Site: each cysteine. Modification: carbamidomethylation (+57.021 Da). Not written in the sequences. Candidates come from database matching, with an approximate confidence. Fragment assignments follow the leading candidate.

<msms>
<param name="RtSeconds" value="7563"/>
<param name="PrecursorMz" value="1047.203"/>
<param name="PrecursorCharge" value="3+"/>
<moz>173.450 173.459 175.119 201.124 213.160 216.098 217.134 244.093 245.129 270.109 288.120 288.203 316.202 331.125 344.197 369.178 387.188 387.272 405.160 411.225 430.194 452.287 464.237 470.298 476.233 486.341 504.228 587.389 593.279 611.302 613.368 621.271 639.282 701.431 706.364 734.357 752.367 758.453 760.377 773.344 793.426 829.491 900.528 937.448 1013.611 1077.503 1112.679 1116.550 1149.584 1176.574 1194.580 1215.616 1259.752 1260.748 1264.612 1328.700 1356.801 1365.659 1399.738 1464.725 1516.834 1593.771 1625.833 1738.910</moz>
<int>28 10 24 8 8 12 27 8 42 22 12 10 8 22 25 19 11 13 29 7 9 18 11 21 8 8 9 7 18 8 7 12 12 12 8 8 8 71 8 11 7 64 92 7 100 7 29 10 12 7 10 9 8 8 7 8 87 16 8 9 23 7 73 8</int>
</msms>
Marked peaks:
| m/z | ion |
|---|---|
| 175.119 | y1 |
| 288.203 | y2 |
| 387.272 | y3 |
| 486.341 | y4 |
| 587.389 | y5 |
| 701.431 | y6 |
| 758.453 | y7 |
| 829.491 | y8 |
| 900.528 | y9 |
| 1013.611 | y10 |
| 1112.679 | y11 |
| 1259.752 | y12 |
| 1356.801 | y13 |
| 1516.834 | y14 |
| 639.282 | b6 |
| 752.367 | b7 |
| 937.448 | b10 |
| 1194.580 | b13 |
| 621.271 | b6-H2O |
| 734.357 | b7-H2O |
| 1077.503 | b12-H2O |
| 1176.574 | b13-H2O |
| 201.124 | internal TV |
| 213.160 | internal VL |
| 216.098 | internal SQ |
| 217.134 | internal PF-CO |
| 244.093 | internal QD |
| 245.129 | internal PF |
| 331.125 | internal SQD |
| 344.197 | internal PFV |
| 405.160 | internal CPF |
| 430.194 | internal VSQD |
| 504.228 | internal VCPF |
| 1260.748 | y12+i |
Candidate: IGSYSMIGGASAVSQDVCPFVLAAGNTVVLR, firm
Mods: only the fixed ones; Theoretical neutral mass: 3138.5842 Da; Protein: Acyl-[acyl-carrier-protein]--UDP-N-acetylglucosamine O-acyltransferase (lpxA, Q8RFU2); Species: Fusobacterium nucleatum; Precursor neutral mass: 3138.587 Da; Residues the ladder does not order: I1-M6, G8-A10, S11-V13, S14-V17
Probably mixed in: DATVLEVTDGCLLIETSEK [z=2] - b3 288.120, b4 387.188, y4 464.237, y5 593.279, y6 706.364, y10 1149.584, y11 1264.612, y12 1365.659, y13 1464.725, y14 1593.771

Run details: The sample was obtained from Fusobacterium nucleatum subsp. nucleatum ATCC 23726. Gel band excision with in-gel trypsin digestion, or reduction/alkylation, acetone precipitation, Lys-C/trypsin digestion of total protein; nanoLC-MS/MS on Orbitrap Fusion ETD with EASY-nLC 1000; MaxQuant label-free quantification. The sample: strain: ATCC 23726; material: cells; genome: NZ_CP028109.1. Digestion enzyme: trypsin. The mass spectrometer used was Orbitrap Fusion, with HCD as the fragmentation method.